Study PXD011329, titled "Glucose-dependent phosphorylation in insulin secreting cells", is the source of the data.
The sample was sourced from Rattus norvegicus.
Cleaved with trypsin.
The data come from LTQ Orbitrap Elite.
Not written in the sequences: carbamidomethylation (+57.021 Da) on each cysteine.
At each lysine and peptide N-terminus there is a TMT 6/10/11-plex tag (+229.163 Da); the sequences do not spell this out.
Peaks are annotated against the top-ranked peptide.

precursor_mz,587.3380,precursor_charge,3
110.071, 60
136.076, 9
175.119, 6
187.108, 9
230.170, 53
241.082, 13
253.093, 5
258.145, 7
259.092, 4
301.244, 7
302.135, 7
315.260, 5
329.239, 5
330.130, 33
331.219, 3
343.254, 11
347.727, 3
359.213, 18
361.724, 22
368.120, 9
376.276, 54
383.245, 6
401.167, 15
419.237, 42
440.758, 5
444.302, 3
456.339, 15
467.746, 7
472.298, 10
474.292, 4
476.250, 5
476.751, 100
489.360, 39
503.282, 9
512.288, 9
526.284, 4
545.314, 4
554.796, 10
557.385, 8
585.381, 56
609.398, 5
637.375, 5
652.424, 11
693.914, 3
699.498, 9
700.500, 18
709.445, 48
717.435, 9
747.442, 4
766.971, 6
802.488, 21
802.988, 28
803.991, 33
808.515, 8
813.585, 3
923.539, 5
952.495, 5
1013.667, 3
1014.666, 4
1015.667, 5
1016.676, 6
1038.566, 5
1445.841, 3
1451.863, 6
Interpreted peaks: y1 376.28, y2 489.36, y3 652.42, y4 709.45, y5 808.52, y6 923.54, y7 1038.57, b1 343.25, b2 456.34, b3 585.38, b4²⁺ 361.72, b5²⁺ 419.24, b6 952.50, b6²⁺ 476.75, b7²⁺ 526.28, b8²⁺ 554.80, b6-H2O²⁺ 467.75, a1 315.26, a3 557.39, internal HD 253.09, internal DDV 330.13, internal HDD 368.12, imm H 110.07, imm Y 136.08, tag ion 230.17
Proposed sequence: ILEHDDVGYLK
Est. probability: 99%
Runners-up: none found
Mods: only the fixed ones
Molecular formula: C75[13C]8H132N16[15N]2O23
Calculated monoisotopic mass: 1758.9922 Da
Intensity explained: 66%
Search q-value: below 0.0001
Protein match: Ganglioside-induced differentiation-associated protein 1-like 1 (Gdap1l1, B4F774)
Location: 228-238
Order not shown by the fragments: none